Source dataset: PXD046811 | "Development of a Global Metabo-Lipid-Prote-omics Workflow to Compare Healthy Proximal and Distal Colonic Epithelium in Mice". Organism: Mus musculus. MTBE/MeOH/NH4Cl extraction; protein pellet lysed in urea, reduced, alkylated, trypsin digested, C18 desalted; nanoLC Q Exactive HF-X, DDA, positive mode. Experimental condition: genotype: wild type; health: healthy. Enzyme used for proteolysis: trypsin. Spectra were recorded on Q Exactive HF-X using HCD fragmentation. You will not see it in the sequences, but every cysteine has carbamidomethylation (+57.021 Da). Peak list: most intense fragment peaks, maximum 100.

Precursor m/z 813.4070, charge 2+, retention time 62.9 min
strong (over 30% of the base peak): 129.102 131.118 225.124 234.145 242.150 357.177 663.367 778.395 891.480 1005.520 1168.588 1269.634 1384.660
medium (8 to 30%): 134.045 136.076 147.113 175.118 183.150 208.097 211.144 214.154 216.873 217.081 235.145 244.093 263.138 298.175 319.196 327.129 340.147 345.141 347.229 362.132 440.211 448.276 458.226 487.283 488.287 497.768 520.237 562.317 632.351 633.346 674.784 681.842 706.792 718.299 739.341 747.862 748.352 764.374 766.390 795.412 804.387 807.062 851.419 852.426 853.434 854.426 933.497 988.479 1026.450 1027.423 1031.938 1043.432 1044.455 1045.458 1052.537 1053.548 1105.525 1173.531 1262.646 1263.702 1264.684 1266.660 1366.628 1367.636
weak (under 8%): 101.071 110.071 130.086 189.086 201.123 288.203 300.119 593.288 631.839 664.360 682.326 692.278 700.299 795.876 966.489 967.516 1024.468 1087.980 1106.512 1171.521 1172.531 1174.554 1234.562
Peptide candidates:
#1 LQDTYNLDTNTISK (near certain, 99%)
Intensity explained: 54%
Bond coverage: 12 of 13
Taxon: Mus musculus
Neutral mass: 1624.799 Da
Residues the ladder does not order: L1-Q2
Fragment assignments: immonium Q at 101.071 | y(1)-H2O at 129.102 | y(1)-NH3 at 130.086 | immonium Y at 136.076 | y(1) at 147.113 | internal DT-CO at 189.086 | internal IS at 201.123 | a(2) at 214.154 | internal DT at 217.081 | b(2)-NH3 at 225.124 | y(2) at 234.145 | b(2) at 242.150 | internal QD at 244.093 | internal QDT-H2O at 327.129 | b(3)-NH3 at 340.147 | internal QDT at 345.141 | y(3) at 347.229 | b(3) at 357.177 | b(4)-H2O at 440.211 | y(4) at 448.276 | b(4) at 458.226 | y(5) at 562.317 | y(6) at 663.367 | b(6)-NH3 at 718.299 | y(13)-H2O²⁺ at 747.862 | y(13)-NH3²⁺ at 748.352 | y(7) at 778.395 | y(8) at 891.480 | y(9) at 1005.520 | y(10) at 1168.588 | y(11) at 1269.634 | y(12)-NH3 at 1367.636 | y(12) at 1384.660